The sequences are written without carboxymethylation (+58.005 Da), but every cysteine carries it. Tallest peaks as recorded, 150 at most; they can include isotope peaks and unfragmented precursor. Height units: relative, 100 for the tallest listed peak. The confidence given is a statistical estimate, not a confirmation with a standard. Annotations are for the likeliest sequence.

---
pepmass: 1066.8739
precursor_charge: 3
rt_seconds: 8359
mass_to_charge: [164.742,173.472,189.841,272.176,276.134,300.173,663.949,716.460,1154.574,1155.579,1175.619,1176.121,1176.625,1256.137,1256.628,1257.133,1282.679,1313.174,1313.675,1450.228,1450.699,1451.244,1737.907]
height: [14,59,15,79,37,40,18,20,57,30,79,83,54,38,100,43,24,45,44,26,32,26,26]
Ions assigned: 1154.574 (y10), 1282.679 (y11 +K), 1737.907 (y15), 1175.619 (y21^2), 1256.137 (y22^2 +C), 1450.228 (y25^2 +FQL), 300.173 (b2 +WI), 272.176 (a2), 276.134 (int. FQ), 1155.579 (y10 M+1), 1176.121 (y21^2 M+1), 1176.625 (y21^2 M+2), 1256.628 (y22^2 M+1), 1257.133 (y22^2 M+2)
Leading candidate: WIFQLCPATETIVENLKPDTVYEFGVK (tentative, 60%)
Precursor neutral mass: 3197.600 Da

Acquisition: The specimen is from Sus scrofa. Conditions of this sample: material: vocal fold; treatment: decellularized. Proteins were digested with trypsin. Instrument for these spectra: Orbitrap Fusion.